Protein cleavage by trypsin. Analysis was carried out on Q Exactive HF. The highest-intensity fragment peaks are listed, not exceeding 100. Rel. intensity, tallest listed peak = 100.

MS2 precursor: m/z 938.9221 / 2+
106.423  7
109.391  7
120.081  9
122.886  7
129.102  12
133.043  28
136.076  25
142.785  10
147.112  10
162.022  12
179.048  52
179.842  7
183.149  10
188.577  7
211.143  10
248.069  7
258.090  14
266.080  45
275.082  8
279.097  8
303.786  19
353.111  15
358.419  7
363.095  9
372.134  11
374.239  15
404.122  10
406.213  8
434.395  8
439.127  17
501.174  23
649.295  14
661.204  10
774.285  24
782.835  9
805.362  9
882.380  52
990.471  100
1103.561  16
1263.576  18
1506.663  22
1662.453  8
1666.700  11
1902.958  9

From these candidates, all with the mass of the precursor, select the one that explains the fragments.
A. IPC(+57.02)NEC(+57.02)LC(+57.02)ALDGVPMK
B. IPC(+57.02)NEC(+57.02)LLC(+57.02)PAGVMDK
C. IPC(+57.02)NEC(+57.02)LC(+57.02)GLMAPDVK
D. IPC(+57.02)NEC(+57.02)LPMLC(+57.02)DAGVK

D = IPC(+57.02)NEC(+57.02)LPMLC(+57.02)DAGVK.

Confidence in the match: near certain, 99%
Annotated peaks: {"990.47": "y9", "882.38": "y15^2", "133.04": "immonium C(cam)", "774.29": "b6", "501.17": "int. PC(+57.02)NE", "1506.66": "y13", "1263.58": "y11", "1103.56": "y10", "374.24": "y4", "258.09": "int. PC(+57.02)", "649.30": "y6", "129.10": "y1-H2O", "1666.70": "y14", "372.13": "int. PC(+57.02)N", "661.20": "int. PC(+57.02)NEC(+57.02)", "147.11": "y1", "211.14": "b2", "183.15": "a2", "404.12": "int. C(+57.02)NE", "275.08": "int. C(+57.02)N"}